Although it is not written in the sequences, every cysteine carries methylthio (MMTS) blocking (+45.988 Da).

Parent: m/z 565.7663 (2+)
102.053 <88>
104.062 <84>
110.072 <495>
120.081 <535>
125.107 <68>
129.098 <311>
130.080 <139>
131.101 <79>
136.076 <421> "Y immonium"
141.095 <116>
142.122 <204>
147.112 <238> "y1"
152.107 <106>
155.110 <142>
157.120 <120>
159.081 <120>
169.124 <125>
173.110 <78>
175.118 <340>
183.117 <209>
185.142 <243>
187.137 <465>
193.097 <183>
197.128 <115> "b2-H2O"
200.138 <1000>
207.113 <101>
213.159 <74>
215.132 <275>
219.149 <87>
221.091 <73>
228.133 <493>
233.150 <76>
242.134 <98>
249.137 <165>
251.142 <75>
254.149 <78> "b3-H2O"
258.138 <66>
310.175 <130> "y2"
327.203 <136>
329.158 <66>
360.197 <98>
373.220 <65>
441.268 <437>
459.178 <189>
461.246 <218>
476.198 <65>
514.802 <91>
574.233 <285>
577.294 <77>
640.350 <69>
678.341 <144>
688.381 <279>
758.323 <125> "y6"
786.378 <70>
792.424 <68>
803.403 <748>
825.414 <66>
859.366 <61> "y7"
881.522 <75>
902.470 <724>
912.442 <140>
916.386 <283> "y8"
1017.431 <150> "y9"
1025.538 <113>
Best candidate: LTGTAIDCYK, 90%
Formula: C48H79N11O16S2 | Theoretical neutral mass: 1129.5148 Da | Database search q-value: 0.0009 | Protein match: Pre-mRNA-splicing factor 38A (PRPF38A, E1C6A8) | Protein positions: 109-118 | Species: Gallus gallus | Residues the ladder does not order: A5-C8

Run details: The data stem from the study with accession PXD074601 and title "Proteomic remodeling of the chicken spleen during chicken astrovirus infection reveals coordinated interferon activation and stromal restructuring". Sample organism: Gallus gallus. Spleen homogenized in SDS buffer, FASP digestion with trypsin/LysC after TCEP reduction and MMTS alkylation; nanoAcquity UPLC RP-18 160 min gradient, Q Exactive, data-dependent top-12 MS/MS, label-free quantification. The sample: strain: specific-pathogen-free White Leghorn; material: spleen; time: 4 days post-infection. enzyme=trypsin. Data were collected on Q Exactive.